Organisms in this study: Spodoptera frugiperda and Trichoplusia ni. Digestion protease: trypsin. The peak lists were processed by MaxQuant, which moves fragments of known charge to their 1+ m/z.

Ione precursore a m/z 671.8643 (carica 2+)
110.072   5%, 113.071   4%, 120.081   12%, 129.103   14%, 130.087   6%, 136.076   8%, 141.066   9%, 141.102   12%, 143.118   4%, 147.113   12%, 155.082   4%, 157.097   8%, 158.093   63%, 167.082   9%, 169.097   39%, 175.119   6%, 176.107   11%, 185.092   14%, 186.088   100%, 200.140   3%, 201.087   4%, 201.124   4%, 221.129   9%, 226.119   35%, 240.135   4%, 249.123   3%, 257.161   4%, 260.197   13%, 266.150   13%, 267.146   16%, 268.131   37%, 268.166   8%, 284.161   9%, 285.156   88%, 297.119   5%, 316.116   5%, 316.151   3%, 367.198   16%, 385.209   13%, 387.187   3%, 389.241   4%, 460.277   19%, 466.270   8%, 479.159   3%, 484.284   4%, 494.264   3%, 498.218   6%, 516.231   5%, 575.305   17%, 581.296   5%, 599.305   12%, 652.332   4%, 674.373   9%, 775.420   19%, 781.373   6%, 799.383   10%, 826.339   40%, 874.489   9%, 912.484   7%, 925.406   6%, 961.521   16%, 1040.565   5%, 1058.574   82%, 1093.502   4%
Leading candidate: NAVPSVTVDAELK
Match confidence: 99%
PTMs: none; Share of listed intensity explained: 69%; Backbone bonds with an ion: 11 of 12; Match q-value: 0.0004; Source protein: Nuclear RNA export factor 1 (LOC118267405, A0A2H1V3Z6); Location: 177-189; Species: Spodoptera frugiperda; Order not shown by the fragments: N1-A2
Peak labels: [(147.113, "y1"), (260.197, "y2"), (389.241, "y3"), (460.277, "y4"), (575.305, "y5"), (674.373, "y6"), (775.420, "y7"), (874.489, "y8"), (961.521, "y9"), (1058.574, "y10"), (186.088, "b2"), (285.156, "b3"), (129.103, "y1-H2O"), (130.087, "y1-NH3"), (1040.565, "y10-H2O"), (267.146, "b3-H2O"), (268.131, "b3-NH3"), (652.332, "b7-NH3"), (158.093, "a2"), (257.161, "a3"), (157.097, "internal PS-CO"), (167.082, "internal PS-H2O"), (185.092, "internal PS"), (201.087, "internal AE"), (201.124, "internal VT"), (266.150, "internal VPS-H2O"), (268.166, "internal AVP"), (284.161, "internal VPS"), (316.116, "internal DAE"), (316.151, "internal TVD"), (385.209, "internal PSVT"), (387.187, "internal TVDA"), (599.305, "internal PSVTVD")]